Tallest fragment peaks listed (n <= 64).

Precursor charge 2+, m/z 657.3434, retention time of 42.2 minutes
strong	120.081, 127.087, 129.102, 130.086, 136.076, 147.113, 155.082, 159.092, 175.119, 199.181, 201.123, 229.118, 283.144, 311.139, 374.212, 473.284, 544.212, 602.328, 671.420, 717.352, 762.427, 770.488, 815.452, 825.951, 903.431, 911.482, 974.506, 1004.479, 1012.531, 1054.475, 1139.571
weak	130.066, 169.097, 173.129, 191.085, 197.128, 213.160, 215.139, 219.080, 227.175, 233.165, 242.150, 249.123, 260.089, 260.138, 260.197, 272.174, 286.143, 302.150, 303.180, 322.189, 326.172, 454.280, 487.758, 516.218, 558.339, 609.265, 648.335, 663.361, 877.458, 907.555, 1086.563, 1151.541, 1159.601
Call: GPFTDVVTTNLK + a sodium ion in place of a proton (+21.982 Da) (site open), 40%
Fragment matches: 120.081 is Imm-F, 127.087 is a2, 129.102 is y1-H2O, 130.086 is y1-NH3, 147.113 is y1, 155.082 is b2, 260.197 is y2, 302.150 is b3, 648.335 is p-H2O²⁺, 911.482 is y8, 1012.531 is y9, 1054.475 is b10, 1159.601 is y10

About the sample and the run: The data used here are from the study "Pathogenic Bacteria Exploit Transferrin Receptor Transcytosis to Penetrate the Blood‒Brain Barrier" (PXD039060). The biological material was derived from Homo sapiens. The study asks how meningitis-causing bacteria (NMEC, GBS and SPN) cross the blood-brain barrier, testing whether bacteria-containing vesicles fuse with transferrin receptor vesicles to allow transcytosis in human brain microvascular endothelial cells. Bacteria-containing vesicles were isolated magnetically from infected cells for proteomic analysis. Conditions of this sample: strain: HBMEC (human brain microvascular endothelial cells). The protease here was trypsin. Run on Q Exactive HF, fragmented with HCD.